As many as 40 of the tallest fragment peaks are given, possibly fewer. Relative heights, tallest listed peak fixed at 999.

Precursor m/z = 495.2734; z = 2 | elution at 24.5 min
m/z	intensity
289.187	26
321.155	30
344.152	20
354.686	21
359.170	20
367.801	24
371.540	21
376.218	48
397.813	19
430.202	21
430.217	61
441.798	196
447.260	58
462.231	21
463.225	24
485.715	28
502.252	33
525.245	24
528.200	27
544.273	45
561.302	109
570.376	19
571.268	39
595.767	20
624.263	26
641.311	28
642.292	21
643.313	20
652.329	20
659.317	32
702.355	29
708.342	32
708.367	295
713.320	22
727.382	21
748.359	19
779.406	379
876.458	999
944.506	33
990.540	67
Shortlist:
#1 IPAFNASAAK (very strong, 99%)
Mods: none | Mass error: -2.0 ppm | Matched intensity: 68% | Bond coverage: 7 of 9 | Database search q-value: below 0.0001 | From protein: non-reducing end alpha-L-arabinofuranosidase (abfA, A0A0H3C6Q9) | Taxon: Caulobacter vibrioides | Observed mass: 988.532 Da | Order taken from the database: A8-K10
Assigned peaks:
m/z 289.187: y3
m/z 376.218: y4
m/z 447.260: y5
m/z 561.302: y6
m/z 708.367: y7
m/z 354.686: y7²⁺
m/z 779.406: y8
m/z 876.458: y9
m/z 544.273: y6-NH3
m/z 430.217: y9-NH3²⁺

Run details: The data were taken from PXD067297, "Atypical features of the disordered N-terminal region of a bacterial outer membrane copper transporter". The biological source of the sample is Caulobacter vibrioides NA1000. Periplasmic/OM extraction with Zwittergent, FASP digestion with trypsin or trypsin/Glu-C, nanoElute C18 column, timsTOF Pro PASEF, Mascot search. Peptides were produced with trypsin as the protease. The mass spectrometer used for acquisition was timsTOF Pro.